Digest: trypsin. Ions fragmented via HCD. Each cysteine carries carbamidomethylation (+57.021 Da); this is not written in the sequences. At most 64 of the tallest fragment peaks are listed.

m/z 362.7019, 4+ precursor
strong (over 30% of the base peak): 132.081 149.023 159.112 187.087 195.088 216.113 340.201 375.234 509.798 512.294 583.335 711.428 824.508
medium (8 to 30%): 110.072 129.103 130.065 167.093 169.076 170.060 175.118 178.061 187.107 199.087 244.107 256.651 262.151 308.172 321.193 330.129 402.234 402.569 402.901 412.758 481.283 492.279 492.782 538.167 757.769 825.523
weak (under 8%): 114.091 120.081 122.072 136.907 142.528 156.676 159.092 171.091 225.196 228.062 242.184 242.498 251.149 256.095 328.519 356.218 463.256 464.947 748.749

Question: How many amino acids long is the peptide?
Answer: 13 residues long.

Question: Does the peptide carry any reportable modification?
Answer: No modification to report.

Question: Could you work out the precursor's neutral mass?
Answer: From (m/z − 1.00728) × 4 we get 1446.778 Da.

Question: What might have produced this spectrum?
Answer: GWSVGHLKAHLSR
Confidence in the match: 99%

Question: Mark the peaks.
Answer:
m/z 110.072: imm. H
m/z 159.092: imm. W
m/z 159.112: internal-SV-CO
m/z 167.093: internal-GH-CO
m/z 175.118: y(1)
m/z 187.107: internal-SV
m/z 195.088: internal-GH
m/z 216.113: a(2)
m/z 242.184: internal-LK
m/z 244.107: b(2)
m/z 251.149: internal-HL
m/z 256.651: y(4)^2
m/z 262.151: y(2)
m/z 308.172: internal-GHL
m/z 321.193: y(8)^3
m/z 340.201: y(9)^3
m/z 356.218: y(6)^2
m/z 375.234: y(3)
m/z 402.234: y(11)^3
m/z 402.569: y(11)^3 iso1
m/z 402.901: y(11)^3 iso2
m/z 412.758: y(7)^2
m/z 481.283: y(8)^2
m/z 509.798: y(9)^2
m/z 512.294: y(4)
m/z 583.335: y(5)
m/z 711.428: y(6)
m/z 824.508: y(7)